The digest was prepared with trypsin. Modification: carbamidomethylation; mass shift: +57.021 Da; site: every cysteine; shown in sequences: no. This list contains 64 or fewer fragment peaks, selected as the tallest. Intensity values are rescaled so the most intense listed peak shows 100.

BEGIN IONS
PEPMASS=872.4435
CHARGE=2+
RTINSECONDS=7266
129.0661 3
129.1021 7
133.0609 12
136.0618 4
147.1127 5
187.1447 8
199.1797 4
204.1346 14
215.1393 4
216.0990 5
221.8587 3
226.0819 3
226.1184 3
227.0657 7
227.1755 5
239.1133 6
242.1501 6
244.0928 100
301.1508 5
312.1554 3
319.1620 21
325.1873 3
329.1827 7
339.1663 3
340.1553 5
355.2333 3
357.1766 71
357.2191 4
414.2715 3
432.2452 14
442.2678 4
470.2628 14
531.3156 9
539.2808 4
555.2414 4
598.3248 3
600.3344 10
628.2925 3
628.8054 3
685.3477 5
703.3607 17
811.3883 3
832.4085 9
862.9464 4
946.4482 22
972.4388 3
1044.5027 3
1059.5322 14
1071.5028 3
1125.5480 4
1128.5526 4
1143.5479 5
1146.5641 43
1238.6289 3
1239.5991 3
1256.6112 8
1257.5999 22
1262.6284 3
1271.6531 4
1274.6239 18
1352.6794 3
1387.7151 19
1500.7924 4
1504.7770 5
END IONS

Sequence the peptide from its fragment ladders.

The precursor, m/z 872.4435 with charge state 2+, has neutral mass 1742.872 Da.

Reading from the C-terminal end, the y series starts at water plus a proton (19.018):
y1 147.1127: +128.0949 = K
y2 204.1346: +57.0219 = G
y3 319.1620: +115.0274 = D
y4 432.2452: +113.0832 = L/I
y5 531.3156: +99.0704 = V
y7 703.3607: +172.0451 = possibly D + G (order not shown)
y8 832.4085: +129.0478 = E
y9 946.4482: +114.0397 = N
y10 1059.5322: +113.0840 = L/I
y11 1146.5641: +87.0319 = S
y12 1274.6239: +128.0598 = Q
y13 1387.7151: +113.0912 = L/I
y14 1500.7924: +113.0773 = L/I
Going from the last y ion to the whole peptide (MH+): 243.09 = possibly D + Q, or E + N, or G + W (order not shown)

From the N-terminus, the b series, with one proton (1.007) as its origin:
b2 244.0928: +243.0855 = possibly D + Q, or E + N, or G + W (order not shown)
b3 357.1766: +113.0838 = L/I
b4 470.2628: +113.0862 = L/I
b5 598.3248: +128.0620 = Q
b6 685.3477: +87.0229 = S

What the steps support is [243.0855 Da]LLQSLNE[172.0451 Da]VLDGK; they leave the rest open. Each L may be isoleucine.

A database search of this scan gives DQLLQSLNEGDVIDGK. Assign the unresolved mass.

The gap of 243.0855 is DQ, calculated 243.086.
The gap of 172.0451 is GD, calculated 172.048.
Whole peptide: calculated 1742.869 Da, measured 1742.872.

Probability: 0.99
Ion assignments: y1 at 147.1127, y2 at 204.1346, y3 at 319.1620, y4 at 432.2452, y5 at 531.3156, y7 at 703.3607, y8 at 832.4085, y9 at 946.4482, y10 at 1059.5322, y11 at 1146.5641, y12 at 1274.6239, y13 at 1387.7151, y14 at 1500.7924, b2 at 244.0928, b3 at 357.1766, b4 at 470.2628, b5 at 598.3248, b6 at 685.3477, y1-H2O at 129.1021, y3-H2O at 301.1508, y11-H2O at 1128.5526, y12-H2O at 1256.6112, y12-NH3 at 1257.5999, y12-H2O++ at 628.8054, b2-H2O at 226.0819, b2-NH3 at 227.0657, b3-H2O at 339.1663, b3-NH3 at 340.1553, a2 at 216.0990, a3 at 329.1827, a4 at 442.2678, internal LL-CO at 199.1797, internal LL at 227.1755, internal QL at 242.1501, internal QLL at 355.2333